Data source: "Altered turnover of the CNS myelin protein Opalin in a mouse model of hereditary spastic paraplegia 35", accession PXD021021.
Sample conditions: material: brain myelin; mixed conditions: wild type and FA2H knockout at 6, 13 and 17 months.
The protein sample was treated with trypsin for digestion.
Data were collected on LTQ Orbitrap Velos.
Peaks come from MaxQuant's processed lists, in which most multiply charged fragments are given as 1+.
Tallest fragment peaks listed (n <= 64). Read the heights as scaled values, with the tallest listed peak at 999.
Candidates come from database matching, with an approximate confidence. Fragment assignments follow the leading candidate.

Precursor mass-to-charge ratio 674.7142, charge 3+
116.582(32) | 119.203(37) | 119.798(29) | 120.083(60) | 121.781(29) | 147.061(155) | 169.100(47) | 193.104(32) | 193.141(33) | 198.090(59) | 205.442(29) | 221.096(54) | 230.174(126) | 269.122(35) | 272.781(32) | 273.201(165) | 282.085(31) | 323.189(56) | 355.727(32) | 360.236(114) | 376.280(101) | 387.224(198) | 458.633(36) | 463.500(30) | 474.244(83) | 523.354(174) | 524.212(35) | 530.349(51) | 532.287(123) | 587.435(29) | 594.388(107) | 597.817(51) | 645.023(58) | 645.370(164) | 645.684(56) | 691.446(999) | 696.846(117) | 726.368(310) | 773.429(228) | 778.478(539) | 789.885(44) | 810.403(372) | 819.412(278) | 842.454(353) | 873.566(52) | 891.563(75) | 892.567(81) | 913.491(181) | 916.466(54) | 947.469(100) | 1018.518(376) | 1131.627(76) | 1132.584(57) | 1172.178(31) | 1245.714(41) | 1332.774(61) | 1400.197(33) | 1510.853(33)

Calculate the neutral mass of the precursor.
Subtract 1.00728 from the m/z and multiply the result by 3: 2021.121 Da.

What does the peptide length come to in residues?
Number of residues: 14.

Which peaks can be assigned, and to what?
[(376.280, "y1 +K[+229.1629]"), (523.354, "y2 +F"), (594.388, "y3 +A"), (691.446, "y4 +P"), (778.478, "y5 +S"), (891.563, "y6 +L"), (532.287, "b3 +[+229.1629]-GC[+71.0371]A"), (645.370, "b4 +L"), (773.429, "b5 +Q"), (947.469, "b6 +C[+71.0371]"), (1018.518, "b7 +A"), (169.100, "PA internal"), (120.083, "immonium F"), (230.174, "tag ion"), (892.567, "y6+i")]

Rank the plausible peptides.
  [+229.1629]-GC[+71.0371]ALQC[+71.0371]AILSPAFK[+229.1629] | 99%

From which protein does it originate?
Heat shock 70 kDa protein 4L (Hspa4l, P48722), residues 375 to 388 (other genes whose proteins hold it: 2).

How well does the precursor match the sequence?
Error 0.0 ppm vs. calculated m/z 674.7142.